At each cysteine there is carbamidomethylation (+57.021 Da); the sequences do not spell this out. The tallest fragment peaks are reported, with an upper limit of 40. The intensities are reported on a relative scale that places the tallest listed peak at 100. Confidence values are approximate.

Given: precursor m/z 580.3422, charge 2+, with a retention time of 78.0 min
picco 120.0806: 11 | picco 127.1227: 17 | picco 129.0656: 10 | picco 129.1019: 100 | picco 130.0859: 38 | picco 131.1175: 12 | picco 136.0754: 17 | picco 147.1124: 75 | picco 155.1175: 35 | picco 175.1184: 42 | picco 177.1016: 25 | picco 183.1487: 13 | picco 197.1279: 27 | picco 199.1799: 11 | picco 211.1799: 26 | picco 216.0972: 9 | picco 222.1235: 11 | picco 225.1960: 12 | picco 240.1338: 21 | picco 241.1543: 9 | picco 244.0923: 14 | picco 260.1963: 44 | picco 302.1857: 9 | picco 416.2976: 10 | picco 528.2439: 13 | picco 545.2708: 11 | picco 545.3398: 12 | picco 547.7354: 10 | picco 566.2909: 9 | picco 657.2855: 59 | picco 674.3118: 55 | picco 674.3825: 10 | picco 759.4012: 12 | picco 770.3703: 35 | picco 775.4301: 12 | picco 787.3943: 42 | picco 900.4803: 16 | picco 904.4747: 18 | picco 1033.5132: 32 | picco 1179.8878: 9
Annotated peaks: 147.11 is y1 | 260.20 is y2 | 155.12 is b1 | 302.19 is b2 | 545.27 is b4 | 674.31 is b5 | 787.39 is b6 | 900.48 is b7 | 129.10 is y1-H2O | 130.09 is y1-NH3 | 528.24 is b4-NH3 | 657.29 is b5-NH3 | 770.37 is b6-NH3 | 127.12 is a1 | 759.40 is a6 | 216.10 is internal EN-CO | 244.09 is internal EN | 120.08 is imm. F
Possible identities:
* [Delta:H(2)C(2)]-KFENEIILK	good, 85%
Mods: an acetaldehyde adduct on the N-terminus
Theoretical neutral mass: 1158.6649 Da
Mass error: +4.3 ppm
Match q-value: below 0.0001
Protein: Dedicator of cytokinesis protein 2 (DOCK2, Q92608)
Protein's organism: Homo sapiens
Precursor neutral mass: 1158.670 Da

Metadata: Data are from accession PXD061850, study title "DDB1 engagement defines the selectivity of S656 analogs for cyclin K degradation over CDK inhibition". Sample organism: Homo sapiens. The sample: strain: OCI-AML5; material: cells. The protease used was trypsin. Acquired on Q Exactive HF with HCD.